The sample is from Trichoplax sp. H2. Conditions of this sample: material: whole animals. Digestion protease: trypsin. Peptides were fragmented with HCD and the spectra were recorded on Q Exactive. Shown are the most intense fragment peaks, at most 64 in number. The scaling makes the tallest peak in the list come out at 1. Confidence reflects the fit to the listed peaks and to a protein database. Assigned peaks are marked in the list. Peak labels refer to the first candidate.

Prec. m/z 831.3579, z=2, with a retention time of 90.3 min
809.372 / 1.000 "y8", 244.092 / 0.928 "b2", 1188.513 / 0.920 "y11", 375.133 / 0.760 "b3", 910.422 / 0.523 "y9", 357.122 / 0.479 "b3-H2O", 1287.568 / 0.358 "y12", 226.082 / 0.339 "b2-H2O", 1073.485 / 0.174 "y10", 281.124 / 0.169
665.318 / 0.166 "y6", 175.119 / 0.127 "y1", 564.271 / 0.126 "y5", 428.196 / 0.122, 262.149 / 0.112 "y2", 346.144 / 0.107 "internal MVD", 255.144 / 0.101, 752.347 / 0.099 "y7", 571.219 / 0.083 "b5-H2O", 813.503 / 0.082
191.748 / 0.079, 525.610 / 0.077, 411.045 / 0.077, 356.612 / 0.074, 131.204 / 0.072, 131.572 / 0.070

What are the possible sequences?
1) ENMVDYTGSTSSQSR (very strong)